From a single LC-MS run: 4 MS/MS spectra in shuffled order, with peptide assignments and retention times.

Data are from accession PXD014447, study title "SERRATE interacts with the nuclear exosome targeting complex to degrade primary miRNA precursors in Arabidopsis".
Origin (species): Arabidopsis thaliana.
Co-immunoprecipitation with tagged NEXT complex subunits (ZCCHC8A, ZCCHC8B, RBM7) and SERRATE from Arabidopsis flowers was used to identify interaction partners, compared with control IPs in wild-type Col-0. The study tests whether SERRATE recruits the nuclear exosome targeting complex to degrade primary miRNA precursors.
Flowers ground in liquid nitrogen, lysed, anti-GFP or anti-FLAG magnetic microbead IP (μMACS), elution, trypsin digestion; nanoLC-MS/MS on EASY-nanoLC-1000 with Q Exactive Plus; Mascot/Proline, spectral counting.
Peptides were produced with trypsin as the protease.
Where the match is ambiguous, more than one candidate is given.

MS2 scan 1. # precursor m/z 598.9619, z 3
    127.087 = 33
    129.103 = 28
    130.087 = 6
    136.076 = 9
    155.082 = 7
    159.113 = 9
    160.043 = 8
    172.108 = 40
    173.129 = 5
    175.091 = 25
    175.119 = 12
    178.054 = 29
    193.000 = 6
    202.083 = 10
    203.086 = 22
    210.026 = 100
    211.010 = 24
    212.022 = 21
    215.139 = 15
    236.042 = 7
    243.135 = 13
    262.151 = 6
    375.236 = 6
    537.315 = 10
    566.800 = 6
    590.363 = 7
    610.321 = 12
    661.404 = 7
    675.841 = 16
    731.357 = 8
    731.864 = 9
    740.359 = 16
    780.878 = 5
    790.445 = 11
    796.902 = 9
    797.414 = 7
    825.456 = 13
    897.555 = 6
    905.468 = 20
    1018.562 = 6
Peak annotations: 175.091 -> a2, 203.086 -> b2, 905.468 -> y8, 740.359 -> y13++, 675.841 -> y12++, 175.119 -> y1, 610.321 -> y11++, 790.445 -> y7, 796.902 -> y14++, 731.864 -> y13-H2O++ 13C, 731.357 -> y13-H2O++, 590.363 -> y5, 661.404 -> y6, 375.236 -> y3, 1018.562 -> y9, 262.151 -> y2, 566.800 -> y10++
Top candidate: AMIEMSNLDEASKLSR, probability 0.99
tR = 100.9 min

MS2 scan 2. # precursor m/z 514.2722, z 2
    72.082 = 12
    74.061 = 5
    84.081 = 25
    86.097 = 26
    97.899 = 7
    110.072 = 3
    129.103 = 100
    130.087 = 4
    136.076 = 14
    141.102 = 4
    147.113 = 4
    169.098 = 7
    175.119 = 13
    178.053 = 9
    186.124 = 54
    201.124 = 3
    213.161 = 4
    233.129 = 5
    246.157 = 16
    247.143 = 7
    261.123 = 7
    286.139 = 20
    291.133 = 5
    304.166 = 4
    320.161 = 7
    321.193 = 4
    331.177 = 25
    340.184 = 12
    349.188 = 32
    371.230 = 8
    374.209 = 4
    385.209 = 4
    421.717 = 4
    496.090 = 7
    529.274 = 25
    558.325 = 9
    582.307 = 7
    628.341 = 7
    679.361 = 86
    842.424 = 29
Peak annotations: 679.361 -> y5, 186.124 -> b2, 349.188 -> b3, 842.424 -> y6, 86.097 -> immonium L/I, 331.177 -> b3-H2O, 84.081 -> immonium K-NH3, 136.076 -> immonium Y, 175.119 -> y1, 340.184 -> y5++, 582.307 -> y4, 169.098 -> b2-NH3, 261.123 -> int(YP), 233.129 -> int(YP-CO), 421.717 -> y6++, 321.193 -> a3, 374.209 -> int(PYI)
Top candidate: GKYPYIMR, probability 0.95
tR = 68.8 min

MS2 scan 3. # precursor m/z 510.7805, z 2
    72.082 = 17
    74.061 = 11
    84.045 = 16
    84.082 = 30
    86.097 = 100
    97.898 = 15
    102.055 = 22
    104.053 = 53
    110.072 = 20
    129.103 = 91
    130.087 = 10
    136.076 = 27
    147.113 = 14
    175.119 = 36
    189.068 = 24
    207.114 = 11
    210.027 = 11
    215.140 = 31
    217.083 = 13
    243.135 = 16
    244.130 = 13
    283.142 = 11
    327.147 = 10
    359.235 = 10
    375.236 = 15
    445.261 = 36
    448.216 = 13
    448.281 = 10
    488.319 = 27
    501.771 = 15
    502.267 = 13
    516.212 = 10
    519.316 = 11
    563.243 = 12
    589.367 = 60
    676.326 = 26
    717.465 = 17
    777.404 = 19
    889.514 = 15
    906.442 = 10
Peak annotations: 86.097 -> immonium L/I, 589.367 -> y5, 104.053 -> immonium M, 175.119 -> y1, 445.261 -> y8++, 215.140 -> int(TL), 84.082 -> immonium K-NH3, 488.319 -> y4, 189.068 -> b2, 72.082 -> immonium V, 717.465 -> y6, 375.236 -> y3, 889.514 -> y8, 501.771 -> p-H2O++, 502.267 -> p-NH3++, 244.130 -> int(DK), 74.061 -> immonium T, 516.212 -> b5-NH3, 359.235 -> y6++
Top candidate: MGDKTLTVR, probability 0.99
Probable co-eluting peptide: IEEEASTLK (2+), giving 147.113 -> y1, 243.135 -> b2, 448.281 -> y4, 519.316 -> y5, 777.404 -> y7, 906.442 -> y8
tR = 40.5 min

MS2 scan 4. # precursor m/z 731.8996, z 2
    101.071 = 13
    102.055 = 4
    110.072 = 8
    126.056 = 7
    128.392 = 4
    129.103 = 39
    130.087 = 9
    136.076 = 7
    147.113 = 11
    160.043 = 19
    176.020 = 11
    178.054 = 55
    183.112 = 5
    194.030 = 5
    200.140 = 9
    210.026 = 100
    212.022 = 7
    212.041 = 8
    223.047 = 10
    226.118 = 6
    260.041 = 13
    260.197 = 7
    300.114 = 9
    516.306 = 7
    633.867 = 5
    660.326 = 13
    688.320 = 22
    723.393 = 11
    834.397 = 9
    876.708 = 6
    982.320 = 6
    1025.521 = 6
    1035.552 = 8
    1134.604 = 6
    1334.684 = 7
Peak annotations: 129.103 -> y1-H2O, 688.320 -> b6-NH3, 101.071 -> immonium Q, 147.113 -> y1, 723.393 -> p-NH3++, 834.397 -> b7, 200.140 -> b2, 130.087 -> y1-NH3, 1035.552 -> y8, 1334.684 -> y11, 516.306 -> y4, 136.076 -> immonium Y, 260.197 -> y2, 1134.604 -> y9, 183.112 -> b2-NH3, 102.055 -> immonium E
Top candidate: KAEVNYEIQQLK, probability 0.99
tR = 73.4 min